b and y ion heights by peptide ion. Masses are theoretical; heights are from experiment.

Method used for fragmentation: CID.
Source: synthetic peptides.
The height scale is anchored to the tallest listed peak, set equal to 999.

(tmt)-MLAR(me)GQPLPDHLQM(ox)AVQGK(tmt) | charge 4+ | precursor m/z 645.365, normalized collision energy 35
picco 330.7157 int. 30 y4++ | picco 358.2280 int. 20 b4++ |
picco 376.2757 int. 60 y1 | picco 386.7387 int. 10 b5++ |
picco 433.2972 int. 450 y2 | picco 439.7520 int. 30 y6++ |
picco 450.7680 int. 30 b6++ | picco 457.9132 int. 10 y10+++ |
picco 474.2948 int. 10 b2 | picco 487.2729 int. 240 b11+++ |
picco 490.2642 int. 10 y11+++ | picco 503.7813 int. 50 y7++ |
picco 524.9676 int. 120 b12+++ | picco 527.9589 int. 20 y12+++ |
picco 545.3318 int. 90 b3 | picco 555.8364 int. 90 b8++ |
picco 560.3233 int. 70 y8++ | picco 561.3558 int. 719 y3 |
picco 567.6537 int. 669 b13+++ | picco 602.9960 int. 60 y14+++ |
picco 604.3628 int. 40 b9++ | picco 616.6656 int. 999 b14+++ |
picco 622.0031 int. 60 y15+++ | picco 660.4242 int. 230 y4 |
picco 661.8762 int. 300 b10++ | picco 673.3674 int. 819 b16+++ |
picco 678.7087 int. 20 y16+++ | picco 702.3878 int. 30 y17+++ |
picco 716.0536 int. 410 b17+++ | picco 730.4057 int. 470 b11++ |
picco 731.4613 int. 350 y5 | picco 734.8926 int. 40 y11++ |
picco 740.0825 int. 20 y18+++ | picco 772.4701 int. 50 b5 |
picco 786.9478 int. 360 b12++ | picco 791.4346 int. 20 y12++ |
picco 850.9770 int. 150 b13++ | picco 878.4967 int. 110 y6 |
picco 900.5287 int. 20 b6 | picco 924.4947 int. 20 b14++ |
picco 932.5010 int. 20 y15++ | picco 960.0133 int. 20 b15++ |
picco 1006.5553 int. 20 y7 | picco 1009.5475 int. 20 b16++ |
picco 1110.6655 int. 10 b8

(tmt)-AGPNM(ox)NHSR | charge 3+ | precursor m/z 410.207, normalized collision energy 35
picco 200.1086 int. 111 y3++ | picco 262.1510 int. 444 y2 |
picco 330.6477 int. 333 y5++ | picco 358.2288 int. 999 b2 |
picco 399.2099 int. 666 y3 | picco 484.2345 int. 222 b7++ |
picco 513.2528 int. 555 y4 | picco 527.7505 int. 111 b8++ |
picco 569.3245 int. 555 b4

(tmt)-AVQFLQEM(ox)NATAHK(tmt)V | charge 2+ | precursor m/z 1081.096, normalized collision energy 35
picco 301.2073 int. 37 b1 | picco 400.2757 int. 99 b2 |
picco 475.3441 int. 296 y2 | picco 485.2876 int. 25 y7++ |
picco 528.3343 int. 321 b3 | picco 558.8053 int. 12 y8++ |
picco 612.4031 int. 308 y3 | picco 623.3266 int. 25 y9++ |
picco 675.4027 int. 247 b4 | picco 683.4402 int. 222 y4 |
picco 687.3559 int. 62 y10++ | picco 784.4879 int. 247 y5 |
picco 788.4868 int. 395 b5 | picco 817.4321 int. 210 y12++ |
picco 843.9272 int. 25 b13++ | picco 855.5250 int. 173 y6 |
picco 881.4614 int. 37 y13++ | picco 916.5453 int. 333 b6 |
picco 930.9956 int. 62 y14++ | picco 969.5679 int. 271 y7 |
picco 1022.5562 int. 999 b14++ | picco 1045.5880 int. 530 b7 |
picco 1116.6033 int. 148 y8 | picco 1192.6234 int. 86 b8 |
picco 1245.6459 int. 111 y9 | picco 1306.6663 int. 37 b9 |
picco 1373.7045 int. 136 y10 | picco 1377.7034 int. 86 b10 |
picco 1478.7511 int. 62 b11 | picco 1486.7886 int. 185 y11 |
picco 1549.7882 int. 99 b12 | picco 1633.8569 int. 123 y12 |
picco 1686.8472 int. 99 b13 | picco 1761.9155 int. 49 y13

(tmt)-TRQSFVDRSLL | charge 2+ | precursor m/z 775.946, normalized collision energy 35
picco 331.2179 int. 20 b1 | picco 425.2426 int. 10 b5++ |
picco 474.7769 int. 20 b6++ | picco 487.3190 int. 80 b2 |
picco 488.3191 int. 879 y4 | picco 532.2903 int. 350 b7++ |
picco 603.3461 int. 60 y5 | picco 610.3409 int. 270 b8++ |
picco 615.3776 int. 50 b3 | picco 653.8569 int. 70 b9++ |
picco 702.4096 int. 140 b4 | picco 710.3989 int. 679 b10++ |
picco 849.4780 int. 50 b5 | picco 936.5149 int. 70 y8 |
picco 948.5464 int. 60 b6 | picco 1063.5734 int. 999 b7 |
picco 1064.5735 int. 470 y9

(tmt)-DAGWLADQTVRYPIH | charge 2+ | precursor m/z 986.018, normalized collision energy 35
picco 345.1971 int. 120 b1 | picco 366.2136 int. 40 y3 |
picco 416.2343 int. 70 b2 | picco 473.2557 int. 120 b3 |
picco 529.2769 int. 60 y4 | picco 659.3350 int. 240 b4 |
picco 685.3780 int. 120 y5 | picco 721.8831 int. 260 b11++ |
picco 772.4191 int. 250 b5 | picco 784.4464 int. 80 y6 |
picco 803.4148 int. 180 b12++ | picco 813.9230 int. 70 y14++ |
picco 843.4562 int. 200 b6 | picco 851.9412 int. 320 b13++ |
picco 885.4941 int. 90 y7 | picco 908.4832 int. 999 b14++ |
picco 958.4832 int. 949 b7 | picco 1013.5527 int. 719 y8 |
picco 1086.5417 int. 80 b8 | picco 1128.5796 int. 150 y9 |
picco 1187.5895 int. 60 b9 | picco 1199.6167 int. 200 y10 |
picco 1286.6578 int. 60 b10 | picco 1312.7008 int. 160 y11 |
picco 1442.7589 int. 90 b11 | picco 1498.7802 int. 40 y12 |
picco 1555.8016 int. 70 y13 | picco 1605.8223 int. 80 b12 |
picco 1626.8387 int. 160 y14 | picco 1815.9591 int. 130 b14

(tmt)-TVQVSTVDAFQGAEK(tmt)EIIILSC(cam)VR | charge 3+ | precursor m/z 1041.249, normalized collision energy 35
picco 331.2179 int. 74 b1 | picco 430.2863 int. 185 b2 |
picco 487.2968 int. 74 y8++ | picco 521.2501 int. 185 y4 |
picco 558.3448 int. 444 b3 | picco 634.3341 int. 259 y5 |
picco 657.4133 int. 333 b4 | picco 730.4470 int. 444 y10++ |
picco 744.4453 int. 259 b5 | picco 747.4182 int. 333 y6 |
picco 794.9683 int. 185 y11++ | picco 830.4869 int. 296 y12++ |
picco 845.4930 int. 222 b6 | picco 858.9976 int. 333 y13++ |
picco 860.5023 int. 333 y7 | picco 923.0269 int. 259 y14++ |
picco 944.5614 int. 333 b7 | picco 973.5863 int. 444 y8 |
picco 996.5611 int. 444 y15++ | picco 1010.5594 int. 999 b15++ |
picco 1059.5884 int. 592 b8 | picco 1075.0807 int. 333 b16++ |
picco 1089.5931 int. 444 y17++ | picco 1102.6289 int. 222 y9 |
picco 1130.6255 int. 518 b9 | picco 1131.6227 int. 592 b17++ |
picco 1139.1273 int. 222 y18++ | picco 1188.1648 int. 703 b18++ |
picco 1189.6512 int. 370 y19++ | picco 1233.1672 int. 814 y20++ |
picco 1244.7068 int. 518 b19++ | picco 1277.6938 int. 185 b10 |
picco 1282.7014 int. 444 y21++ | picco 1301.2488 int. 111 b20++ |
picco 1344.7649 int. 111 b21++ | picco 1346.7307 int. 333 y22++ |
picco 1396.2649 int. 185 y23++ | picco 1405.7524 int. 222 b11 |
picco 1424.7802 int. 74 b22++ | picco 1459.8868 int. 148 y10 |
picco 1462.7739 int. 74 b12 | picco 1474.3143 int. 222 b23++ |
picco 1533.8110 int. 74 b13 | picco 1588.9293 int. 74 y11 |
picco 1662.8536 int. 74 b14 | picco 1716.9879 int. 74 y13

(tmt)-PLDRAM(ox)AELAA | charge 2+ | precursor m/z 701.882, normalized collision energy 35
picco 274.1761 int. 12 y3 | picco 440.3070 int. 61 b2 |
picco 465.2574 int. 61 b6++ | picco 474.2558 int. 12 y5 |
picco 500.7760 int. 49 b7++ | picco 555.3340 int. 755 b3 |
picco 565.2973 int. 707 b8++ | picco 621.2913 int. 743 y6 |
picco 657.3579 int. 999 b10++ | picco 692.3284 int. 268 y7 |
picco 711.4351 int. 37 b4 | picco 782.4722 int. 37 b5 |
picco 848.4294 int. 487 y8 | picco 929.5076 int. 37 b6 |
picco 963.4564 int. 49 y9 | picco 1000.5447 int. 24 b7 |
picco 1076.5405 int. 24 y10 | picco 1129.5873 int. 49 b8 |
picco 1242.6714 int. 24 b9

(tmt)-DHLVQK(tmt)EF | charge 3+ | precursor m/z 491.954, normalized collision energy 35
picco 166.0863 int. 26 y1 | picco 241.6317 int. 105 b2++ |
picco 298.1737 int. 921 b3++ | picco 345.1971 int. 53 b1 |
picco 347.7079 int. 526 b4++ | picco 390.7263 int. 131 y4++ |
picco 411.7372 int. 421 b5++ | picco 440.2605 int. 184 y5++ |
picco 482.2561 int. 999 b2 | picco 565.3320 int. 26 y7++ |
picco 590.3661 int. 237 b6++ | picco 595.3401 int. 684 b3 |
picco 652.3867 int. 605 y3 | picco 654.8875 int. 79 b7++ |
picco 694.4086 int. 342 b4 | picco 780.4453 int. 947 y4 |
picco 879.5137 int. 158 y5

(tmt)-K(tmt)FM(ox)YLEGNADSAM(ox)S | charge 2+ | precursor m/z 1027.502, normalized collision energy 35
picco 587.4281 int. 60 b1 | picco 597.2184 int. 20 y6 |
picco 711.2614 int. 20 y7 | picco 729.3968 int. 100 b8++ |
picco 734.4965 int. 40 b2 | picco 764.9153 int. 140 b9++ |
picco 768.2828 int. 60 y8 | picco 822.4288 int. 999 b10++ |
picco 865.9448 int. 290 b11++ | picco 881.5319 int. 30 b3 |
picco 897.3254 int. 40 y9 | picco 901.4634 int. 430 b12++ |
picco 974.9811 int. 360 b13++ | picco 1010.4095 int. 40 y10 |
picco 1044.5952 int. 30 b4 | picco 1157.6793 int. 120 b5 |
picco 1173.4729 int. 20 y11 | picco 1286.7219 int. 190 b6 |
picco 1343.7434 int. 20 b7 | picco 1457.7863 int. 50 b8 |
picco 1528.8234 int. 40 b9 | picco 1643.8503 int. 40 b10 |
picco 1730.8823 int. 10 b11 | picco 1801.9194 int. 20 b12

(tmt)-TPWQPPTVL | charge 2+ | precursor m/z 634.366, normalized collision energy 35
picco 231.1703 int. 13 y2 | picco 331.2179 int. 25 b1 |
picco 526.3235 int. 885 y5 | picco 614.3500 int. 114 b3 |
picco 654.3821 int. 89 y6 | picco 742.4086 int. 999 b4 |
picco 937.5142 int. 38 y8 | picco 1037.5618 int. 38 b7